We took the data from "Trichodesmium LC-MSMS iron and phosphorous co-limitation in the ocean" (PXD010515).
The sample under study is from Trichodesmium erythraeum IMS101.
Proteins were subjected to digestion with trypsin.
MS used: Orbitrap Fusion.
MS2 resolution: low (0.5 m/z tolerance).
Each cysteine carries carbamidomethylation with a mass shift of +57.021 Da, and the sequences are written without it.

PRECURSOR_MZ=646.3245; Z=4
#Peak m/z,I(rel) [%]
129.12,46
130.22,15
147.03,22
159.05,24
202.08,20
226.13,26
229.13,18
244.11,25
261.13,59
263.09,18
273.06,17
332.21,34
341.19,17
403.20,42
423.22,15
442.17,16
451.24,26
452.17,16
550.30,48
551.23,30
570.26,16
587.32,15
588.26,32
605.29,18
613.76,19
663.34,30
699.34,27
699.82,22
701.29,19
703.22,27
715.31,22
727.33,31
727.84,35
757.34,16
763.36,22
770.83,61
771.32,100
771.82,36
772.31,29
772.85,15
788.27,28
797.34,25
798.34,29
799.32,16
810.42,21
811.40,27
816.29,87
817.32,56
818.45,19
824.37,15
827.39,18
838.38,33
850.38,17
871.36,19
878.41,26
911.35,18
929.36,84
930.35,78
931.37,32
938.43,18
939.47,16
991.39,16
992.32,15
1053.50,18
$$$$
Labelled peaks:
147.03 y1+ +K
261.13 y2+ +N
332.21 y3+ +A
403.20 y4+ +A
202.08 y4++
550.30 y5+ +F
663.34 y6+ +I
810.42 y7+ +F
938.43 y8+ +K
1053.50 y9+ +D
727.84 y14++
771.32 y15++ +S
827.39 y16++ +L
229.13 b2+ +LN(+0.98)
816.29 b8+
929.36 b9+ +L
129.12 y1-H2O+
244.11 y2-NH3+
798.34 b8-H2O+
911.35 b9-H2O+
788.27 a8+
701.29 b7+ or b15++
817.32 b8+ M+1
Candidates, best first:
* LN(+0.98)GGKDDDLLSGGASQDKFIFAANK - 98%
Calculated monoisotopic mass: 2581.2660 Da
Precursor error: +1.1 ppm
Matched intensity: 47%
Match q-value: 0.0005
Neutral mass: 2581.269 Da
Stretches of unproven order: L1-N2, G3-D8, G12-Q16